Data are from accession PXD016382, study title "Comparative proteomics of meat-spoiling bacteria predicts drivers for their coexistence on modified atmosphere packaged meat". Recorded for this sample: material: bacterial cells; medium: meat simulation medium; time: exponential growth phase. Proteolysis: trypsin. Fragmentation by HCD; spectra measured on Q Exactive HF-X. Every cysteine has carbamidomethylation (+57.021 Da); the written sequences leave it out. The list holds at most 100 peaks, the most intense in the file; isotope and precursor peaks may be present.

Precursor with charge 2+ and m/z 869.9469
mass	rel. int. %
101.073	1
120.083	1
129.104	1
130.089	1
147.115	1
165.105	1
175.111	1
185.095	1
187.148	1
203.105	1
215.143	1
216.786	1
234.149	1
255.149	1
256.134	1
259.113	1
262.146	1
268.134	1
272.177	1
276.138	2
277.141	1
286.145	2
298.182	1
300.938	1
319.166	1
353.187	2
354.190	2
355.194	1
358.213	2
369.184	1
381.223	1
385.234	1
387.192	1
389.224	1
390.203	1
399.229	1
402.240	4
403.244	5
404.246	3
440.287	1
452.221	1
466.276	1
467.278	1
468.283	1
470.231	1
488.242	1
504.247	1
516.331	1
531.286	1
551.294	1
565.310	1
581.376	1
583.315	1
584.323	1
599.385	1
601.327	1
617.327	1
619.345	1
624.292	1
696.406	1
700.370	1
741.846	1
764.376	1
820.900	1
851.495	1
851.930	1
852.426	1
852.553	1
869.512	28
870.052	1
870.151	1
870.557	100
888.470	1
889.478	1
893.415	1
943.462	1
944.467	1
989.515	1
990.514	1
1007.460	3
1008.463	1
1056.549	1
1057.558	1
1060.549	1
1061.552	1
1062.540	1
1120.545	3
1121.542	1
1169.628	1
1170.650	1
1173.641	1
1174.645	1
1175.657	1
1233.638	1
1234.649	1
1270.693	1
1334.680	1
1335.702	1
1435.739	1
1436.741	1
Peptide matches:
1) TTTTTLINEM[+15.9949]LNAGDK | 0.99
Modified residues: oxidation on M10 | Chemical formula: C71H123N19O29S | Monoisotopic mass: 1737.8455 Da | Explained intensity: 13% | Bond coverage: 13 of 15 | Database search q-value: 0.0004 | Taxon: Brochothrix thermosphacta
Peak annotations: 147.12 = y1 | 262.15 = y2 | 319.17 = y3 | 390.20 = y4 | 504.25 = y5 | 764.38 = y7 | 893.42 = y8 | 1007.46 = y9 | 1120.55 = y10 | 1233.64 = y11 | 1334.68 = y12 | 1435.74 = y13 | 203.11 = b2 | 129.10 = y1-H2O | 130.09 = y1-NH3 | 700.37 = y7-CH4SO | 943.46 = y9-CH4SO | 1056.55 = y10-CH4SO | 1169.63 = y11-CH4SO | 185.10 = b2-H2O | 286.15 = b3-H2O | 387.19 = b4-H2O | 488.24 = b5-H2O | 601.33 = b6-H2O | 175.11 = a2 | 944.47 = y9-CH4SO M+1 | 1008.46 = y9 M+1 | 1057.56 = y10-CH4SO M+1 | 1121.54 = y10 M+1 | 1234.65 = y11 M+1 | 1436.74 = y13 M+1